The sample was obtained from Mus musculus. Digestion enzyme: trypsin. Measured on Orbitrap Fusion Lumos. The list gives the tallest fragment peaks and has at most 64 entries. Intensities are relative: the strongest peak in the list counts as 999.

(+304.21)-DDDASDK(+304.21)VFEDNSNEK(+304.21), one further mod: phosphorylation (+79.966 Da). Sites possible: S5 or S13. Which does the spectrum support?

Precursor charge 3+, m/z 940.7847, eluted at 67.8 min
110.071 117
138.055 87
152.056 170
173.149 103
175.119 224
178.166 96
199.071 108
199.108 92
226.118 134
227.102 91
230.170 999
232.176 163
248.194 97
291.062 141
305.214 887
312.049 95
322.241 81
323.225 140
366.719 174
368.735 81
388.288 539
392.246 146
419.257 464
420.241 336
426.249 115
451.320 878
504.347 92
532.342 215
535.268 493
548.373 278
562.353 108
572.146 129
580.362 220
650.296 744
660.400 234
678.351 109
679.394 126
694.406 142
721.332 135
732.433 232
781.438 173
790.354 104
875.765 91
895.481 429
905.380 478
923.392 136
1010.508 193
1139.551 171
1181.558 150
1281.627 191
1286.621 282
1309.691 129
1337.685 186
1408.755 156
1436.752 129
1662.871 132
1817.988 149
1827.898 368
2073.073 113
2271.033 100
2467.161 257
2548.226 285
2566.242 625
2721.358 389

site: S5 | peptide: (+304.21)-DDDAS(+79.97)DK(+304.21)VFEDNSNEK(+304.21). y5 at 895.481, y6 at 1010.508 and y8 at 1286.621 will fit S5 but will not fit S13.

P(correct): 99%
What each peak is: 305.214 intact tag | 392.246 a1 | 420.241 b1 | 451.320 y1 | 535.268 b2 | 562.353 y2-H2O | 580.362 y2 | 650.296 b3 | 694.406 y3 | 721.332 b4 | 781.438 y4 | 790.354 b5-H3PO4 | 895.481 y5 | 905.380 b6-H3PO4 | 1010.508 y6 | 1139.551 y7 | 1286.621 y8 | 1337.685 b7-H3PO4 | 1436.752 b8-H3PO4 | 1817.988 y10 | 1827.898 b11-H3PO4 | 2073.073 y13-H3PO4